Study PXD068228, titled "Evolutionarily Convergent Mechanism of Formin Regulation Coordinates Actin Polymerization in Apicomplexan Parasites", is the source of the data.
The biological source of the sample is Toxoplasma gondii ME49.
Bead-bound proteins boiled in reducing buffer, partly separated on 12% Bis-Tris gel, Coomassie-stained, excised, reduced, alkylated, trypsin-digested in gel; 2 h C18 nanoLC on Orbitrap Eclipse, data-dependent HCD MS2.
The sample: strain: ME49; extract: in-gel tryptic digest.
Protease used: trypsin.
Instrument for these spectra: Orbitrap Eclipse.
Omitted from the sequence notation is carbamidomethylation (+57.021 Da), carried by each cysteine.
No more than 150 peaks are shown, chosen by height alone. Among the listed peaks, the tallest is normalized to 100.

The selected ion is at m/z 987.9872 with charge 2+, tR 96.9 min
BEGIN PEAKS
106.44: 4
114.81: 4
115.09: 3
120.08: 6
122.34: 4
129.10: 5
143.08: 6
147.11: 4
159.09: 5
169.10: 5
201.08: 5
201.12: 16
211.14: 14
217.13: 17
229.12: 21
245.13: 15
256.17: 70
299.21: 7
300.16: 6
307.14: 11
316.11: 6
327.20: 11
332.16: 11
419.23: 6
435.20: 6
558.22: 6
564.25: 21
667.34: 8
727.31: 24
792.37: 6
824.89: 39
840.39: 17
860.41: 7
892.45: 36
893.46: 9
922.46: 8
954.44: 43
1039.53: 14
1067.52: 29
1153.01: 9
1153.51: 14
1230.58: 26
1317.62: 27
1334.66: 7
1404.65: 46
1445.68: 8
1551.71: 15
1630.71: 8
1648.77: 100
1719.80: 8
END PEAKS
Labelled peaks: y1 (147.11) | y2 (307.14) | y3 (435.20) | y4 (564.25) | y5 (727.31) | y6 (840.39) | y7 (954.44) | y8 (1067.52) | y9 (1230.58) | y10 (1317.62) | y11 (1404.65) | y12 (1551.71) | y13 (1648.77) | y13 2+ (824.89) | y14 (1719.80) | y14 2+ (860.41) | b2 (143.08) | b3 (256.17) | b4 (327.20) | y1-H2O (129.10) | a2 (115.09) | a4 (299.21) | internal AP (169.10) | internal PF-CO (217.13) | internal PF (245.13) | internal PFS (332.16) | imm. F (120.08)
Shortlist: {"AALAPFSSYLNLYEQCK": "confident, 99%"}
PTMs: only the fixed ones
Mass error: +2.1 ppm
Taxon: Toxoplasma gondii